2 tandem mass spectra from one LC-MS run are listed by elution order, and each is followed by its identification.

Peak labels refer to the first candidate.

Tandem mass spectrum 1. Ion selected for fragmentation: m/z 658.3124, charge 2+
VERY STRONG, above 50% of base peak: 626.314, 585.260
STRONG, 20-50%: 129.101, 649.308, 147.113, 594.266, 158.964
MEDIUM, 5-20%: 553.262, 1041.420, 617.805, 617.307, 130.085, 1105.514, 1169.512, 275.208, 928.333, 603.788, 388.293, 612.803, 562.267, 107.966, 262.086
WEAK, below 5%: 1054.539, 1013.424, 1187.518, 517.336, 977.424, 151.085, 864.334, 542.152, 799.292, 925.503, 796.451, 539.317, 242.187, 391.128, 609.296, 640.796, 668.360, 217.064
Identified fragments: 147.11 -> y1; 275.21 -> y2; 388.29 -> y3; 517.34 -> y4; 925.50 -> y7; 1054.54 -> y8; 262.09 -> b2; 391.13 -> b3; 542.15 -> b4; 799.29 -> b6; 928.33 -> b7; 1041.42 -> b8; 1169.51 -> b9; 585.26 -> b9^2; 129.10 -> y1-H2O; 130.09 -> y1-NH3; 864.33 -> b7-CH4SO; 977.42 -> b8-CH4SO; 1105.51 -> b9-CH4SO; 1013.42 -> a8; 626.31 -> parent-CH4SO^2; 649.31 -> parent-H2O^2
First choice: M(+15.99)NEEKEELKK with a sodium ion in place of a proton (+21.982 Da) (unlocalised) - 90%

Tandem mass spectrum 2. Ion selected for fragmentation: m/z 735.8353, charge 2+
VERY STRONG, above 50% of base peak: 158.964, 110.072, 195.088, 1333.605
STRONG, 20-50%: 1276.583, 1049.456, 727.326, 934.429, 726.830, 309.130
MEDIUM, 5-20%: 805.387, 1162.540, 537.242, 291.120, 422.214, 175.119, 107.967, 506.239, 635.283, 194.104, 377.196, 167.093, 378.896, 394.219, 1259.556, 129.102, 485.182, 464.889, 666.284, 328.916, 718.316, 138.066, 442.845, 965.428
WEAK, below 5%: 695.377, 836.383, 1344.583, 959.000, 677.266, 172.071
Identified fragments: 175.12 -> y1; 377.20 -> y3; 506.24 -> y4; 635.28 -> y5; 805.39 -> y7; 934.43 -> y8; 1049.46 -> y9; 1162.54 -> y10; 1276.58 -> y11; 1333.61 -> y12; 195.09 -> b2; 309.13 -> b3; 422.21 -> b4; 537.24 -> b5; 666.28 -> b6; 836.38 -> b8; 965.43 -> b9; 1259.56 -> y11-NH3; 291.12 -> b3-H2O; 167.09 -> a2; 394.22 -> a4; 726.83 -> parent-H2O^2; 727.33 -> parent-NH3^2; 172.07 -> internal-GN; 110.07 -> imm(H)
First choice: HGNLDEAVEECVR - 90%

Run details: This one is from Homo sapiens. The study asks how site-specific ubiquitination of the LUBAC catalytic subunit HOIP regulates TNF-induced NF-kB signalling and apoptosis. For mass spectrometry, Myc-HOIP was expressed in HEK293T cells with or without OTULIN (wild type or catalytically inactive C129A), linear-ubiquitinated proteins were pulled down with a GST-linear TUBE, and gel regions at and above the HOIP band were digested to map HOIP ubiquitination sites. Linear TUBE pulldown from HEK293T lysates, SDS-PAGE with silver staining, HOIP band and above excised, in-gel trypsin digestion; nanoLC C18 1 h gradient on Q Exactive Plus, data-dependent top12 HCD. Recorded for this sample: strain: HEK293T; material: cells; extract: GST-linear TUBE pulldown, in-gel tryptic digest. Peptides were generated by digestion with trypsin. Fragmentation | HCD.